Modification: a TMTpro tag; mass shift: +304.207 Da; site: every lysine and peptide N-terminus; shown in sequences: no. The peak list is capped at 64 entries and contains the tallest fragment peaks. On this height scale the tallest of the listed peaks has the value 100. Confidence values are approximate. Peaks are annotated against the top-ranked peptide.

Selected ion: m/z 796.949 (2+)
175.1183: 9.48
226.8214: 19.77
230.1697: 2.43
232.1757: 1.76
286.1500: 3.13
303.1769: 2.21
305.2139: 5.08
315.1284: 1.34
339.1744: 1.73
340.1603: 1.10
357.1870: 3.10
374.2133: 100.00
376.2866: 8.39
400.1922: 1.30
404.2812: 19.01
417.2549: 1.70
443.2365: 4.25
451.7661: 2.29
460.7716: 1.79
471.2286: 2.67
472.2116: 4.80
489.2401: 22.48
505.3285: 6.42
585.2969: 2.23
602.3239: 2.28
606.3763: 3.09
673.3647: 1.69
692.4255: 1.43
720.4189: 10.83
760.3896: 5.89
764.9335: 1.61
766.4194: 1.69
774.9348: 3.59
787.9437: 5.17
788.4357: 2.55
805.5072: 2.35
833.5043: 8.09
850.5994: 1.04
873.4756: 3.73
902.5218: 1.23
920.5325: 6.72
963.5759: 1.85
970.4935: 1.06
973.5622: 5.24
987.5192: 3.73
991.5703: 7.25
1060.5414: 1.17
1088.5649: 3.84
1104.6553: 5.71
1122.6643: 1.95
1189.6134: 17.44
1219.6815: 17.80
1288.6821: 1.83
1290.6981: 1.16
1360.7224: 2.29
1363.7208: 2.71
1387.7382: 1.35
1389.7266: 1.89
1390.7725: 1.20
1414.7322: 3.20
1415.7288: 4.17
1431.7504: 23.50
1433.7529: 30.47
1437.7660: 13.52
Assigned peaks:
175.12: y(1) +R
303.18: y(2) +Q
374.21: y(3) +A
489.24: y(4) +N(+0.98)
602.32: y(5) +L
673.36: y(6) +A
760.39: y(7) +S
873.48: y(8) +I
987.52: y(9) +N
1088.56: y(10) +T
1189.61: y(11) +T
404.28: b(1) +V
505.33: b(2) +T
606.38: b(3) +T
720.42: b(4) +N
833.50: b(5) +I
920.53: b(6) +S
991.57: b(7) +A
1104.66: b(8) +L
1219.68: b(9) +N(+0.98)
286.15: y(2)-NH3
357.19: y(3)-NH3
471.23: y(4)-H2O
472.21: y(4)-NH3
585.30: y(5)-NH3
970.49: y(9)-NH3
902.52: b(6)-H2O
973.56: b(7)-H2O
376.29: a(1)
692.43: a(4)
805.51: a(5)
963.58: a(7)
787.94: prec-H2O 2+
788.44: prec-NH3 2+
315.13: internal-N(+0.98)AQ
305.21: cleaved tag
Peptide call: VTTNISALN(+0.98)AQR - 50%; alternatively VTTNISAIN(+0.98)AQR - 50%
I/L variants: identical fragment masses.
Neutral mass: 1591.883 Da

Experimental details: Digestion: trypsin. Acquisition instrument: Orbitrap Fusion Lumos.